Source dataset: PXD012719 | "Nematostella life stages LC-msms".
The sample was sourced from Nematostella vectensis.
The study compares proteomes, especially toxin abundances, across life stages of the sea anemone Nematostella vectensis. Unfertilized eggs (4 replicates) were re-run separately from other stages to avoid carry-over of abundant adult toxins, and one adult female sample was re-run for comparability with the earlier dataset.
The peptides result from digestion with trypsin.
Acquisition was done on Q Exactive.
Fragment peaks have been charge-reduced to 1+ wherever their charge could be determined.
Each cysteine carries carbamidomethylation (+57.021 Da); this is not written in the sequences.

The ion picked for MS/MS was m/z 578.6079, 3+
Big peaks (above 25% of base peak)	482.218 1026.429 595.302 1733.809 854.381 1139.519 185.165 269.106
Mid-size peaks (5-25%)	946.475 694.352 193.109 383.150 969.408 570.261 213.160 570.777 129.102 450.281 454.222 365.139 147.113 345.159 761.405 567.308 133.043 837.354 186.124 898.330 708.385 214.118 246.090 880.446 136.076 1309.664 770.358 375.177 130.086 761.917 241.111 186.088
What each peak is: 147.113 = y1 +K; 450.281 = y3 +FR; 694.352 = y5 +DE; 854.381 = y6 +C; 969.408 = y7 +D; 1026.429 = y8 +G; 1139.519 = y9 +L; 570.261 = y9(2+); 269.106 = b2 +HM; 383.150 = b3 +N; 482.218 = b4 +V; 595.302 = b5 +I; 708.385 = b6 +L; 129.102 = y1-H2O; 130.086 = y1-NH3; 837.354 = y6-NH3; 365.139 = b3-H2O; 241.111 = a2; 454.222 = a4; 567.308 = a5; 1733.809 = precursor; 185.165 = int VI-CO; 186.124 = int NV-CO; 213.160 = int VI; 214.118 = int NV; 246.090 = int MN; 345.159 = int MNV; 133.043 = C(cam) immonium
Potential peptides:
- HMNVILGDCDEFRK (very high)
Elemental formula: C73H116N22O23S2; Calculated monoisotopic mass: 1732.8025 Da; Precursor mass error: -0.4 ppm; Backbone bonds with an ion: 10 of 13; Neutral mass: 1732.802 Da